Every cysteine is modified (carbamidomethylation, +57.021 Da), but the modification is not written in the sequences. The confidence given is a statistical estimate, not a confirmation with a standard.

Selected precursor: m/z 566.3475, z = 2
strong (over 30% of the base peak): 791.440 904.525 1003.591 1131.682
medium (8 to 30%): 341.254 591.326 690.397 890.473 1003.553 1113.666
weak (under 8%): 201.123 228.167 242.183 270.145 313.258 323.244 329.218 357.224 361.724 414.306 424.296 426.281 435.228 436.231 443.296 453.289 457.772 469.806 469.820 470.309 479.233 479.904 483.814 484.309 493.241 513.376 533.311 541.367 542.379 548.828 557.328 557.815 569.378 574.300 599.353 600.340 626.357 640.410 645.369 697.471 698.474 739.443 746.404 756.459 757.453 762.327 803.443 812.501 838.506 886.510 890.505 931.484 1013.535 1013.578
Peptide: KVITVRPTAF
How sure: firm
Modifications: none
Calculated mass: 1130.6812 Da
Precursor mass error: -0.6 ppm
Intensity explained: 71%
Bond coverage: 7 of 9
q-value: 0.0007
Species: Caulobacter vibrioides
Precursor neutral mass: 1130.680 Da
Ion assignments:
TV internal: 201.123
b2+: 228.167
PTA internal: 270.145
a3+: 313.258
b3-H2O+: 323.244
b3+: 341.254
TVR internal: 357.224
b4-H2O+: 424.296
y4+: 435.228
ITVR internal: 470.309
b9++: 483.814
a5+: 513.376
b5+: 541.367
y5-NH3+: 574.300
y5+: 591.326
y6+: 690.397
b6+: 697.471
y7+: 791.440
y8-H2O+: 886.510
y8+: 904.525
y9+: 1003.591
precursor+: 1131.682

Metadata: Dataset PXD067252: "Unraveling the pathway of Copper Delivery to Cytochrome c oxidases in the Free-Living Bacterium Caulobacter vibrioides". Organism: Caulobacter vibrioides NA1000. Conditions of this sample: strain: NA1000; material: whole cells. The peptides come from proteins digested with trypsin. Data acquired on timsTOF Pro.